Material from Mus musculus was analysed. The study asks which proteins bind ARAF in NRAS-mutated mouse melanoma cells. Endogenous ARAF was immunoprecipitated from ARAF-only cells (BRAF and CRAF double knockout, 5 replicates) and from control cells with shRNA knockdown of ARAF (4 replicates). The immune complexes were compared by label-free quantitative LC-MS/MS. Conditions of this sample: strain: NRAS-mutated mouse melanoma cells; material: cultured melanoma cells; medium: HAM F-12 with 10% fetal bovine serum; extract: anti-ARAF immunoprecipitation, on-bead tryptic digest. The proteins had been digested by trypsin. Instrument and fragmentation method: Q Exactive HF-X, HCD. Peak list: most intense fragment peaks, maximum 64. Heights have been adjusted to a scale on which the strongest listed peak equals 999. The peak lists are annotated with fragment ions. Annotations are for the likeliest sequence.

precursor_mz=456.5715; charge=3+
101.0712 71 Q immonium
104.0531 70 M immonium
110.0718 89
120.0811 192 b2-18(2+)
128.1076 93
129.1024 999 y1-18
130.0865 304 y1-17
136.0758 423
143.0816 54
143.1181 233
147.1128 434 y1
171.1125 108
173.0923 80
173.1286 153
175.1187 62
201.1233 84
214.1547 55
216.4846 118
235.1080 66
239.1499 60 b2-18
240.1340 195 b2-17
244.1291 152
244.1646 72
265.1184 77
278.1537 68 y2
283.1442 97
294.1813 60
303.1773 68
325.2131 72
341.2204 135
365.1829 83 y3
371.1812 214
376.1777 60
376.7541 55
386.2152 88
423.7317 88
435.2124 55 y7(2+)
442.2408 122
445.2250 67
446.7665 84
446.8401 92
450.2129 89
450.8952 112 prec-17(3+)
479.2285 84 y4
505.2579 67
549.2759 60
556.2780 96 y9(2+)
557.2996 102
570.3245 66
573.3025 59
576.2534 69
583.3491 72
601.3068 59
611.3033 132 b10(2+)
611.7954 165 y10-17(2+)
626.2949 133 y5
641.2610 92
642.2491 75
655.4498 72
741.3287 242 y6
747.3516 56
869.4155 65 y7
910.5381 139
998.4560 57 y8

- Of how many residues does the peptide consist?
  11 residues in total.

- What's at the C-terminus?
  K, that is, lysine.

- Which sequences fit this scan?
  KQLEKDFNSMK
ID confidence: firm

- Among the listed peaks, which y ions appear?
  y1, y2, y3, y4, y5, y6, y7, y8 and y9.

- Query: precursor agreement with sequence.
  Theory gives m/z 456.5711; the error is then +0.9 ppm.